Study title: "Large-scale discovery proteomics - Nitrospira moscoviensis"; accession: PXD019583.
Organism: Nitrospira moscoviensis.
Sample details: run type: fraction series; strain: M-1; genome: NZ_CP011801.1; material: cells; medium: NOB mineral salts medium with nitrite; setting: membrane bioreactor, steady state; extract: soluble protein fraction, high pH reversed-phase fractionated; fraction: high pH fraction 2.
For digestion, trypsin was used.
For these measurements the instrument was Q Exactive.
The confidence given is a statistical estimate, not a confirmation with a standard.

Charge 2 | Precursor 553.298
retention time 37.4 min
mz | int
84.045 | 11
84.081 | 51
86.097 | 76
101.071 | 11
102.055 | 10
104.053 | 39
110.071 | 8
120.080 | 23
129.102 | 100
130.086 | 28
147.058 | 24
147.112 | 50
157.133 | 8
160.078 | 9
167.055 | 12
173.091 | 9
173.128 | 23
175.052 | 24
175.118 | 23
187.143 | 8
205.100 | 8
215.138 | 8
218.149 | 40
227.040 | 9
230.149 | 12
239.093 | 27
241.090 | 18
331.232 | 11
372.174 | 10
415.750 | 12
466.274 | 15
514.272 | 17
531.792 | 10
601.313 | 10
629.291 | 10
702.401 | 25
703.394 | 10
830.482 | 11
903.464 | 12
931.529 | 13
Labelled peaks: y1 (147.112), y2 (218.149), y3 (331.232), y6 (702.401), y7^2 (415.750), y8^2 (466.274), b1 (175.052), y1-H2O (129.102), y1-NH3 (130.086), a1 (147.058), internal TK (230.149), internal EEL (372.174), Imm-E-H2O (84.045), Imm-K-NH3 (84.081), Imm-L/I (86.097), Imm-E (102.055), Imm-M (104.053)
Assignment: [+43.0058]-MTKEELIAK (probable)
Mods: carbamylation on the N-terminus | Formula: C47H84N12O16S | Cleavages seen: 6 of 8 | Protein's organism: Nitrospira moscoviensis | Measured neutral mass: 1104.581 Da